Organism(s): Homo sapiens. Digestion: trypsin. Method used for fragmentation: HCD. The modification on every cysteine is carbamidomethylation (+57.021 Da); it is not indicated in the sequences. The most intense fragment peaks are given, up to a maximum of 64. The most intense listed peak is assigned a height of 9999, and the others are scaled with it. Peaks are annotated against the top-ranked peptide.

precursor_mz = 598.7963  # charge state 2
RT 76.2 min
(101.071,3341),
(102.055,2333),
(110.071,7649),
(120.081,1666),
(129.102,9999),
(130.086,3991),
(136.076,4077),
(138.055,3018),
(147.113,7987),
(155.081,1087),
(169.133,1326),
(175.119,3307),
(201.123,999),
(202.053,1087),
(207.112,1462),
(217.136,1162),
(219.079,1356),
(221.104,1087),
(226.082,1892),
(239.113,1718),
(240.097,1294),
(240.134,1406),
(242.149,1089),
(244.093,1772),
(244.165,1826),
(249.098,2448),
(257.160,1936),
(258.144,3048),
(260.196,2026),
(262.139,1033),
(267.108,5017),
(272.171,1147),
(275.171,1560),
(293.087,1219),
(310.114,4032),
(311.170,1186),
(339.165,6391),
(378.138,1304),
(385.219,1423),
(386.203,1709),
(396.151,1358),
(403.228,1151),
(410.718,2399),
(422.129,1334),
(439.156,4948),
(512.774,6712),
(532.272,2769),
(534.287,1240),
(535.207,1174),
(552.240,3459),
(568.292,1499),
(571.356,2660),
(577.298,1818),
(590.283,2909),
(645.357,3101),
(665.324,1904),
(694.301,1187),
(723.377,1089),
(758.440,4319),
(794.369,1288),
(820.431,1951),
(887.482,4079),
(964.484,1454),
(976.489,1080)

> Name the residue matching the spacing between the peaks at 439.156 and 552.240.
Measured gap 113.084 versus residue mass 113.084: a match to leucine or isoleucine (L/I).

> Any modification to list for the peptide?
Yes, this peptide has carbamylation on the N-terminus.

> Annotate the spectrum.
mz,ion
147.113,y1 +K
275.171,y2 +Q
403.228,y3 +Q
532.272,y4 +E
645.357,y5 +L
758.440,y6 +L
887.482,y7 +E
512.774,y8++ +H
310.114,b2 +[Carbamyl]-EH
439.156,b3 +E
552.240,b4 +L
665.324,b5 +L
794.369,b6 +E
129.102,y1-H2O
130.086,y1-NH3
257.160,y2-H2O
258.144,y2-NH3
385.219,y3-H2O
386.203,y3-NH3
590.283,prec-NH3++
239.113,int HE-CO
249.098,int HE-H2O
267.108,int HE
101.071,immonium Q
102.055,immonium E
110.071,immonium H

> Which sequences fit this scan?
[Carbamyl]-EHELLEQQK
Posterior probability: 99%